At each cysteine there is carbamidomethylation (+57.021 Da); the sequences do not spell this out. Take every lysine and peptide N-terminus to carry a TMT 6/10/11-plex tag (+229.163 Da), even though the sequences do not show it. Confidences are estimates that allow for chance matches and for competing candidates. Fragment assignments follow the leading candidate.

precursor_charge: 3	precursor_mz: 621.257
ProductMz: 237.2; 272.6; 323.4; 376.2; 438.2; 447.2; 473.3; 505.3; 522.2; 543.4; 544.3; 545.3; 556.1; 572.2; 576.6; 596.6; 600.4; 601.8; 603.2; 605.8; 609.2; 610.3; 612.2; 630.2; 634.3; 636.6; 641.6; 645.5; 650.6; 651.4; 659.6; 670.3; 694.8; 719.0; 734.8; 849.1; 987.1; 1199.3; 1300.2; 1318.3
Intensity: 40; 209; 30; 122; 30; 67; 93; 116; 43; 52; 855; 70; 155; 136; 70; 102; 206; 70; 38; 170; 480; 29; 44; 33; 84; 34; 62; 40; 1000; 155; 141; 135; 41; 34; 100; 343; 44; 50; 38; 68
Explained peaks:
576.6 → y9 2+
1318.3 → y10
659.6 → y10 2+
544.3 → b3
272.6 → b3 2+
605.8 → b9-H3PO4 2+
545.3 → b3 iso1
Likeliest peptide: QADS(+79.97)EM(+15.99)TGYVVT(+79.97)R
Reliability: 0.20
Alternative assignments: QADSEM(+15.99)T(+79.97)GYVVT(+79.97)R 0.20; QADS(+79.97)EM(+15.99)TGY(+79.97)VVTR 0.15; QADS(+79.97)EM(+15.99)T(+79.97)GYVVTR 0.10
The doubt is over which residue is modified.
Measured neutral mass: 1860.749 Da

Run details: Biological source: Homo sapiens. The study examines how short (3 h) amino acid withdrawal remodels the phosphoproteome of cytosolic and nuclear fractions of HEK293T cells. Fractionated samples from fed and starved cells were combined by TMT labelling, enriched for phosphopeptides and split into high-pH fractions. Enzymatic digestion was performed using trypsin. Spectra were recorded on Orbitrap Fusion Lumos using CID fragmentation. The fragment scans are low resolution (about ±0.5 m/z).